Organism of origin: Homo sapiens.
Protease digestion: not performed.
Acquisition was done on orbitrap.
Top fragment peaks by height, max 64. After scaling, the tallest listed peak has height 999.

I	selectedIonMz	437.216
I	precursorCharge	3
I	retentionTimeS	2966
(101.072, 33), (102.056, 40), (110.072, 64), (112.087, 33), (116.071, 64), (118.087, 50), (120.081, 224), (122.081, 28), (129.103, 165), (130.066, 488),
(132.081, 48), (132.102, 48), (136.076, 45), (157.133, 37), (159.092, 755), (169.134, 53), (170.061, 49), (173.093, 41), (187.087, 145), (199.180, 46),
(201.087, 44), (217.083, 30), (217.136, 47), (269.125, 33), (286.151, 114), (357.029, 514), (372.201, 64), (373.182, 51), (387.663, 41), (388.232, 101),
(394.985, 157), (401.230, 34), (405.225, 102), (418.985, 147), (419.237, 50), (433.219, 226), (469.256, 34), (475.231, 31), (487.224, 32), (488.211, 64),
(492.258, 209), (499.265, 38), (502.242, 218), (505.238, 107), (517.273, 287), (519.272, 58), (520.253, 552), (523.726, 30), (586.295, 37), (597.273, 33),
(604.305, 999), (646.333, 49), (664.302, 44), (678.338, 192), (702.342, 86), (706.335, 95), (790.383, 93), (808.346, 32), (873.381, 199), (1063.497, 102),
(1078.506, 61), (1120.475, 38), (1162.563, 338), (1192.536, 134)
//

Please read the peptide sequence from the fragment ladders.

Precursor m/z 437.216, charge 3+, neutral mass 1308.626 Da.

y ladder from the C-terminus, baseline water + proton = 19.018:
y1 118.087: +99.069 = V
y3 388.232: +270.145 = a gap that may be N + R (this step gives no order)
y4 517.273: +129.041 = E
y5 604.305: +87.032 = S
y6 790.383: +186.078 = W
What is left from the last y ion to MH+: 519.25 = a stretch of undetermined residues

The b-ion series, read from the N-terminus, with a start of 1.007 (one proton):
b2 286.151: +285.144 = a gap that may be E + R, or V + W (this step gives no order)
b3 433.219: +147.068 = F
b4 520.253: +87.034 = S
b5 706.335: +186.082 = W
b? 1078.506: +372.171 = tentatively W + W
b? 1192.536: +114.030 = N
Remainder from the last b ion to MH+ minus water: 99.09 = V

The complement of y 388.232 lies 156.10 from b 1078.506: R

These steps get as far as [285.144]FSWSERNV, leaving the gaps open.

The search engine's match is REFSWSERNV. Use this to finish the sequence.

Gap 285.144 -> RE (285.144)
The peptide's calculated mass is 1308.621 Da.

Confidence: 99%
Peak assignments: 102.056 [Imm-E], 112.087 [Imm-R-17], 118.087 [y(1)], 120.081 [Imm-F], 159.092 [Imm-W], 217.083 [int(SE)], 269.125 [b(2)-17], 286.151 [b(2)], 373.182 [int(SER)], 388.232 [y(3)], 405.225 [a(3)], 433.219 [b(3)], 487.224 [int(SERN)], 492.258 [a(4)], 499.265 [y(4)-18], 502.242 [b(4)-18], 517.273 [y(4)], 520.253 [b(4)], 586.295 [y(5)-18], 604.305 [y(5)], 678.338 [a(5)], 706.335 [b(5)], 790.383 [y(6)], 1078.506 [b(8)], 1192.536 [b(9)]